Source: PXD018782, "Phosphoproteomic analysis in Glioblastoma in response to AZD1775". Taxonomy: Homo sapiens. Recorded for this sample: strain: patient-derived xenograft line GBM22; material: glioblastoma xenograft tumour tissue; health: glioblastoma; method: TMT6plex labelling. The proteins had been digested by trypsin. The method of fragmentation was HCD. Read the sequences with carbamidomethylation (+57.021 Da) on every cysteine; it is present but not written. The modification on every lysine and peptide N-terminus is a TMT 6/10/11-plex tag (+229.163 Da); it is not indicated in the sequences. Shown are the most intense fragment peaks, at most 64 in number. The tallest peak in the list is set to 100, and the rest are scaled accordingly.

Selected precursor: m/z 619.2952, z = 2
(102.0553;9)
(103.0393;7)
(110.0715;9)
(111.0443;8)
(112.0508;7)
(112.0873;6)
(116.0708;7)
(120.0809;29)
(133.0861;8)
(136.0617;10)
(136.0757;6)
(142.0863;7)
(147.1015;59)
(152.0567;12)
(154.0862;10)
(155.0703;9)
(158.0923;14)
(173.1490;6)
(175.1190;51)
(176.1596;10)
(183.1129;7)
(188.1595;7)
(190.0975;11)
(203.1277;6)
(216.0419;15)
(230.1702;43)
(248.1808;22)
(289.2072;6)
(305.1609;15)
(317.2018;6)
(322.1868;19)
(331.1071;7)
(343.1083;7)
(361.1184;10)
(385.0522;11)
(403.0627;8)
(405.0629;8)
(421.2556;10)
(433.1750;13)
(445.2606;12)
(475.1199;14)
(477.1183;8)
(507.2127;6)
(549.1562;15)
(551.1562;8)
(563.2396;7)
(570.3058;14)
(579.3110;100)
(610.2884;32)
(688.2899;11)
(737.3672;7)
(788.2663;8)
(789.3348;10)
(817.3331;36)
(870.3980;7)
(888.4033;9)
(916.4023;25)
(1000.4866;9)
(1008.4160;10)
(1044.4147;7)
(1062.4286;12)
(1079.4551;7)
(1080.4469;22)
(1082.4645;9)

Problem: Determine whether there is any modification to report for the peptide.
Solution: Yes. Present: phosphorylation on Y3.

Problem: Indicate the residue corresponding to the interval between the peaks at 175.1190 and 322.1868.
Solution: The step is 147.0678; phenylalanine (F) has residue mass 147.0684 and matches it.

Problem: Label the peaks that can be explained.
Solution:
- 175.1190: y1 +R
- 322.1868: y2 +F
- 421.2556: y3 +V
- 317.2018: b1 +S
- 445.2606: b2 +Q
- 688.2899: b3 +Y(ph)
- 817.3331: b4 +E
- 916.4023: b5 +V
- 158.0923: y1-NH3
- 305.1609: y2-NH3
- 289.2072: a1
- 789.3348: a4
- 888.4033: a5
- 570.3058: p-H3PO4 2+
- 610.2884: p-H2O 2+
- 102.0553: imm E
- 112.0873: imm R-NH3
- 120.0809: imm F
- 136.0757: imm Y
- 216.0419: imm Y(ph)
- 230.1702: whole tag

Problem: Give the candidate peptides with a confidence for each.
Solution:
1. SQY(ph)EVFR (prob. 99%)